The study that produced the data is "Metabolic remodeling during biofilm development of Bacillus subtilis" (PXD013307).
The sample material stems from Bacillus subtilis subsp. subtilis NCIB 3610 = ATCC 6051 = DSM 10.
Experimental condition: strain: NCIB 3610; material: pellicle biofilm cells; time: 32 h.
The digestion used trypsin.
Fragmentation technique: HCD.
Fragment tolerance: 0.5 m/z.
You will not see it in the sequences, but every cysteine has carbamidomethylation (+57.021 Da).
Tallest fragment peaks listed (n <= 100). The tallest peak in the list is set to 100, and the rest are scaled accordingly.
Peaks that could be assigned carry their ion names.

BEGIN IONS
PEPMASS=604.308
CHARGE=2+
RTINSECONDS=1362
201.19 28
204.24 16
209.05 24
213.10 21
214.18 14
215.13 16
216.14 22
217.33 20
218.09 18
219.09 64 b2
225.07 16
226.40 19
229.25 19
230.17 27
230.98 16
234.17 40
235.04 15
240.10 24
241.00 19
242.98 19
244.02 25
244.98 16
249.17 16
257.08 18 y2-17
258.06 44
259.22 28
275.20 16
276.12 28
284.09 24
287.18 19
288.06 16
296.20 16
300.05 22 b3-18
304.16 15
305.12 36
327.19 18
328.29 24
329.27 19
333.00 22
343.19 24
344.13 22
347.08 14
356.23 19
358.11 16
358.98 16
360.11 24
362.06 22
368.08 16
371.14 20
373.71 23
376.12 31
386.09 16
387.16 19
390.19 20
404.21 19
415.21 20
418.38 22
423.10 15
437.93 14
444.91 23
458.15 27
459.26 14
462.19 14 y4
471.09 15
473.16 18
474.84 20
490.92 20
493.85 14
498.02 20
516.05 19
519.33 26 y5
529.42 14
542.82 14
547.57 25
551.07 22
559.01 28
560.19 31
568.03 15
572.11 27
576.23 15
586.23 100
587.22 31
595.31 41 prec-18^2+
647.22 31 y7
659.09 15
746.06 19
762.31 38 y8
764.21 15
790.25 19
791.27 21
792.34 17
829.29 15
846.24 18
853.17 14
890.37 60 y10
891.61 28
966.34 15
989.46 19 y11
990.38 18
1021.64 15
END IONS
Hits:
1. FAVGADGAGSTVR - 98%
Elemental formula: C51H82N16O18
Protein match: Uncharacterized aromatic compound monooxygenase YhjG (yhjG, O07561)
Protein's organism: Bacillus subtilis
Measured neutral mass: 1206.601 Da